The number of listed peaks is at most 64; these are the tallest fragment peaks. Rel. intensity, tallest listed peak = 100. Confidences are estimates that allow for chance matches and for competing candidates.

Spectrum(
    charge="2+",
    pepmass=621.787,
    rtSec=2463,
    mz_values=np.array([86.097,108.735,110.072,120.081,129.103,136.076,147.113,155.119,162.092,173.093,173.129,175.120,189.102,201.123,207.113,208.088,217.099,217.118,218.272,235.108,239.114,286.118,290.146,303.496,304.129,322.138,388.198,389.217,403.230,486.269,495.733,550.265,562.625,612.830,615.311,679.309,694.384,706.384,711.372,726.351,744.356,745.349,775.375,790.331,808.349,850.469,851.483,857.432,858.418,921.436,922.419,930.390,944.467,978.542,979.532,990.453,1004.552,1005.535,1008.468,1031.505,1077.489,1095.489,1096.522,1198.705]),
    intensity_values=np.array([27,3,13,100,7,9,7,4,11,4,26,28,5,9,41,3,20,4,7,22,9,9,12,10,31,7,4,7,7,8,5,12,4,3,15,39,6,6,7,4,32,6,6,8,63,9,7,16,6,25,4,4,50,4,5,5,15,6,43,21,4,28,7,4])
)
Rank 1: FSSLEEM[Oxidation]IDR (99%)
Mods: oxidation on M7
Chemical formula: C52H83N13O20S
Matched intensity: 75%
Bonds covered: 9 of 9
Residues the ladder does not order: none
Labelled peaks: 86.097 L/I immonium | 120.081 F immonium | 173.129 SL-CO internal | 175.120 y1 | 201.123 SL internal | 207.113 a2 | 217.099 b2-H2O | 235.108 b2 | 290.146 y2 | 304.129 b3-H2O | 322.138 b3 | 403.230 y3 | 486.269 y4-CH4SO | 495.733 y8-H2O²⁺ | 550.265 y4 | 615.311 y5-CH4SO | 679.309 y5 | 744.356 y6-CH4SO | 808.349 y6 | 857.432 y7-CH4SO | 921.436 y7 | 944.467 y8-CH4SO | 990.453 y8-H2O | 1008.468 y8 | 1031.505 y9-CH4SO | 1077.489 y9-H2O | 1095.489 y9

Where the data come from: Taxonomy: Drosophila melanogaster. The protein sample was treated with trypsin for digestion. Which instrument and fragmentation? Q Exactive HF and HCD.